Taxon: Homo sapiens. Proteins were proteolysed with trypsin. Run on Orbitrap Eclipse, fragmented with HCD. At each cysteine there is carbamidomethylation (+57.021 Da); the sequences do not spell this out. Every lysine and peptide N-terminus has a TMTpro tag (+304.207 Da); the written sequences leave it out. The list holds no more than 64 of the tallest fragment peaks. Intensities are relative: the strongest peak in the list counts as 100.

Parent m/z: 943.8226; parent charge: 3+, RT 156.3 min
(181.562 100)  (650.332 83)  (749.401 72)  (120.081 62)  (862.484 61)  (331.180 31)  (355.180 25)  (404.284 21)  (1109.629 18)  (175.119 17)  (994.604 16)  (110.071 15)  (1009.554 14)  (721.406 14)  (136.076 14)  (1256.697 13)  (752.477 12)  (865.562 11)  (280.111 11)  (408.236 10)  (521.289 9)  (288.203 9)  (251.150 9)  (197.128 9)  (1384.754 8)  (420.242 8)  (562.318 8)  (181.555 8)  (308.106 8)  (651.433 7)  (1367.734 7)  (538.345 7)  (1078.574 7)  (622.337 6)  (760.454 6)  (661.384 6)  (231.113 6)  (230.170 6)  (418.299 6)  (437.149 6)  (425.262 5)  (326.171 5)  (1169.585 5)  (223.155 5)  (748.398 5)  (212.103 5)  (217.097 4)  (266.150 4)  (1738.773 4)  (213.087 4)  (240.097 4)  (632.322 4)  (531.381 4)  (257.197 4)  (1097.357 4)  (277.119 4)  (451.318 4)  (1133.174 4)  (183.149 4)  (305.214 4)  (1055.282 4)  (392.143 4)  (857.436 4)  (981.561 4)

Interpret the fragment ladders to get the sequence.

The precursor at m/z 943.8226, charge 3+, has a neutral mass of 2828.446 Da.

Beginning at water plus a proton (19.018), read the y ions from the C-terminus:
y1 175.119: +156.101 = R
y2 288.203: +113.084 = L/I
y3 425.262: +137.059 = H
y4 538.345: +113.083 = L/I
y5 651.433: +113.088 = L/I
y6 752.477: +101.044 = T
y7 865.562: +113.085 = L/I
y8 994.604: +129.042 = E
y9 1109.629: +115.025 = D
y10 1256.697: +147.068 = F
y11 1384.754: +128.057 = Q
Subtracting the last y ion from MH+: 1444.70 = residues not identified by this step

b series, reading in from the N-terminus, initial value a proton (1.007):
b1 420.242: +419.235 = D with the terminal +304.21
b2 521.289: +101.047 = T
b3 650.332: +129.043 = E
b4 749.401: +99.069 = V
b5 862.484: +113.083 = L/I
b6 1009.554: +147.070 = F
b7 1169.585: +160.031 = C(+57.02)

From b 1169.585, y 1384.754 and the neutral mass: 276.12 = possibly E + F

Sequence with mass gaps: DTEVLFC[276.12]QFDELTLLHLR. Any L could be I.

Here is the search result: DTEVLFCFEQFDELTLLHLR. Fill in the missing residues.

276.12: FE, 276.111 by calculation
Peptide mass: 2828.438 Da (calculated).

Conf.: high
Peaks accounted for:
175.12,y1
288.20,y2
425.26,y3
538.35,y4
651.43,y5
752.48,y6
865.56,y7
994.60,y8
1109.63,y9
1256.70,y10
1384.75,y11
420.24,b1
521.29,b2
650.33,b3
749.40,b4
862.48,b5
1009.55,b6
1169.59,b7
408.24,y3-17
1367.73,y11-17
748.40,y12-18^2
632.32,b3-18
622.34,a3
721.41,a4
981.56,a6
223.16,internal-LH-28
251.15,internal-LH
277.12,internal-FE
280.11,internal-FC-28
308.11,internal-FC
392.14,internal-FDE
437.15,internal-CFE
110.07,immonium H
120.08,immonium F
305.21,whole tag